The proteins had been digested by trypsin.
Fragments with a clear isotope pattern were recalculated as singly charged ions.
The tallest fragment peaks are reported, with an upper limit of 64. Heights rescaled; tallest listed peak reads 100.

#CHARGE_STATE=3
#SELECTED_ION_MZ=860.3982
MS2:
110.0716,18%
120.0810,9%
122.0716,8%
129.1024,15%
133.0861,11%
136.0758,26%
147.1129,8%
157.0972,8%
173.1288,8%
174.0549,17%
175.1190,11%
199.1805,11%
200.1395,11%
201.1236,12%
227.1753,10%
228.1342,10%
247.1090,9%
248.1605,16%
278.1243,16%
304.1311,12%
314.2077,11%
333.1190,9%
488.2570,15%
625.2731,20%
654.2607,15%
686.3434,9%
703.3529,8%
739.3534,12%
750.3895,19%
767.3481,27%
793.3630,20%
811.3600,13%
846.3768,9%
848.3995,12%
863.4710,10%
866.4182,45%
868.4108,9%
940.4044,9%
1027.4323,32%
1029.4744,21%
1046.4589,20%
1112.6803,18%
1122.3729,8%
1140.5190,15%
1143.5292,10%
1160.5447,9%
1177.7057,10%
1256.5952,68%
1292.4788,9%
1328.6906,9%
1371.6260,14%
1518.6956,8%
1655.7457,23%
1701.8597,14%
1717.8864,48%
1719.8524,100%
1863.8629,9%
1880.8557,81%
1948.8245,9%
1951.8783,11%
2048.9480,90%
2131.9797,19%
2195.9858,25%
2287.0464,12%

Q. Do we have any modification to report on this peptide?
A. Yes, namely oxidation on M5 and carbamidomethylation on C17.

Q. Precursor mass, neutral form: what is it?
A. That works out to 2578.173 Da: (m/z − 1.00728) × 3.

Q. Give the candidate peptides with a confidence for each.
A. NLGVM(+15.99)PAPQHFDPIAEC(+57.02)HATETK (90%)

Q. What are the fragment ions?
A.
110.0716	Imm-H
120.0810	Imm-F
129.1024	y1-H2O
147.1129	y1
200.1395	a2
228.1342	b2
248.1605	y2
304.1311	int GVM(+15.99)
625.2731	int PQHFD
686.3434	y6
846.3768	y7
1046.4589	y9
1256.5952	y11
1371.6260	y12
1518.6956	y13
1655.7457	y14
1880.8557	y16
2048.9480	y18
2131.9797	y19-CH4SO
2195.9858	y19